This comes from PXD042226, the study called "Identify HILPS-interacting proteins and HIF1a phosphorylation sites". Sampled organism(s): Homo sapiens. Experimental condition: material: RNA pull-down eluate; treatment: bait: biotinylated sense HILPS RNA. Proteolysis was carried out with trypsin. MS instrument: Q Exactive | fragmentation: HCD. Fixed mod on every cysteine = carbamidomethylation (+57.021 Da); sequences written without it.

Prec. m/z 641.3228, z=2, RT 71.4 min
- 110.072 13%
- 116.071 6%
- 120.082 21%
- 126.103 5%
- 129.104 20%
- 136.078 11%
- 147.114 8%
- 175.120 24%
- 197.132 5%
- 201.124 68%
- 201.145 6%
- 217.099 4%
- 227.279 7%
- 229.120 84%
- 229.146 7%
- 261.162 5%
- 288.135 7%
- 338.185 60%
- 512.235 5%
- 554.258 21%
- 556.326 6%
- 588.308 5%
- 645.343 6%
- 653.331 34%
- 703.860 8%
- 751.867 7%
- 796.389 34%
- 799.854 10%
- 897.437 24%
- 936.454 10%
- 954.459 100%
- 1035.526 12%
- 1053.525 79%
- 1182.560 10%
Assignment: VEVGTE(+14.02)VTDYR, probability 90%
Molecular formula: C55H88N14O21; Monoisotopic mass: 1280.6248 Da; Precursor error: +4.8 ppm; Precursor neutral mass: 1280.631 Da; Residues the ladder does not order: T8-D9
Assigned peaks: imm(Y) 136.078, y1 175.120, a2 201.124, b2 229.120, y2 338.185, y4 554.258, y5 653.331, y6 796.389, y7 897.437, y8-18 936.454, y8 954.459, y9-18 1035.526, y9 1053.525, y10 1182.560